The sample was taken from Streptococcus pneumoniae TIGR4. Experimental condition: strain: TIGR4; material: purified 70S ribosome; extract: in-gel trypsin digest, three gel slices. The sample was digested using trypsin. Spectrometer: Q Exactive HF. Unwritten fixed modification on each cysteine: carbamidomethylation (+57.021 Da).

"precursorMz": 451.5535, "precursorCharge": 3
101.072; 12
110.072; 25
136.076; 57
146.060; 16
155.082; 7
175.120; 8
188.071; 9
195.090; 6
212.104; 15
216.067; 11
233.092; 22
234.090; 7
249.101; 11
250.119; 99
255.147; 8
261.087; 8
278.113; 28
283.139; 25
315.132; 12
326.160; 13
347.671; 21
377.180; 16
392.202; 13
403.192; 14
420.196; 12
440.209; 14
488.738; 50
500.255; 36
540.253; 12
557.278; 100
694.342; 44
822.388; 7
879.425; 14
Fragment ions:
y1 +R: 175.120
y4 +PNN: 500.255
y5 +G: 557.278
y6 +H: 694.342
y6^2+: 347.671
y7 +Q: 822.388
y8 +G: 879.425
y8^2+: 440.209
y9^2+ +P: 488.738
y9^3+: 326.160
b2 +NY: 278.113
b3 +V: 377.180
y5-NH3: 540.253
y7-NH3^2+: 403.192
b2-NH3: 261.087
a2: 250.119
int(PG): 155.082
int(PN): 212.104
int(PGQ): 283.139
int(PGQH): 420.196
immonium Q: 101.072
immonium H: 110.072
immonium Y: 136.076
Top candidate: NYVPGQHGPNNR
Estimated confidence: 0.99
PTMs: none
Formula: C57H85N21O18
Calculated monoisotopic mass: 1351.6381 Da
Mass error: +0.4 ppm
Share of listed intensity explained: 85%
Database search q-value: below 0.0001
Species: Streptococcus pneumoniae
Observed mass: 1351.639 Da
Residues whose order the peaks leave open: N1-Y2, P9-N11